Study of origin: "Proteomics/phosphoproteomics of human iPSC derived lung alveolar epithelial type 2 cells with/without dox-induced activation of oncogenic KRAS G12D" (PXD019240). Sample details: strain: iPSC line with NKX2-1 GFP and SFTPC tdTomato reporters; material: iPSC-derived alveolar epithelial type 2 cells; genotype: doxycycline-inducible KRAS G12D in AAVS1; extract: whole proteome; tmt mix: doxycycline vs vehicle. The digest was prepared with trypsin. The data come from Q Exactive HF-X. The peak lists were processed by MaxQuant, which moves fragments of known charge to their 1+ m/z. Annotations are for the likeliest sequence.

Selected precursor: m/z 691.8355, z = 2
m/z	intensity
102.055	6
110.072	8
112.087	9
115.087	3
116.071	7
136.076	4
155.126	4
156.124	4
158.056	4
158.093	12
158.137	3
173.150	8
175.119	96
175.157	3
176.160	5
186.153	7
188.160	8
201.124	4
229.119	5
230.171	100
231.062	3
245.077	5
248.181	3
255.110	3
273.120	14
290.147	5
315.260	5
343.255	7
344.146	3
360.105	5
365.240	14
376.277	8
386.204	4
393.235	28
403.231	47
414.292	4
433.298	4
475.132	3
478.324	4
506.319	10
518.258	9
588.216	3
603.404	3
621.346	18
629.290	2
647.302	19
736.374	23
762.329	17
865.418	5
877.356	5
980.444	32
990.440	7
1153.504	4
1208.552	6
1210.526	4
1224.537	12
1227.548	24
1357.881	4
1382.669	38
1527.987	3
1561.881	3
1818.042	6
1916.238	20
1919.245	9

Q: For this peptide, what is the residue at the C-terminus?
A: R = arginine.

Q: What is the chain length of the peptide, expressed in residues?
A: The peptide is 9 residues long.

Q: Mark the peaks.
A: 175.119 y1 | 290.147 y2 | 403.231 y3 | 518.258 y4 | 647.302 y5 | 762.329 y6 | 877.356 y7 | 990.440 y8 | 393.235 b1 | 506.319 b2 | 621.346 b3 | 736.374 b4 | 865.418 b5 | 980.444 b6 | 1208.552 b8 | 158.093 y1-NH3 | 273.120 y2-NH3 | 386.204 y3-NH3 | 629.290 y5-H2O | 365.240 a1 | 478.324 a2 | 1382.669 p | 201.124 internal ID-CO | 229.119 internal ID | 231.062 internal DD | 245.077 internal DE | 344.146 internal IDD | 360.105 internal DDE | 475.132 internal DDED | 102.055 imm E | 112.087 imm R-NH3 | 136.076 imm Y | 230.171 tag ion

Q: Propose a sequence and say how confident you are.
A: [+229.1629]-YIDDEDLDR (confidence 0.99)

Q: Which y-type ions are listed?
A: y1, y2, y3, y4, y5, y6, y7 and y8.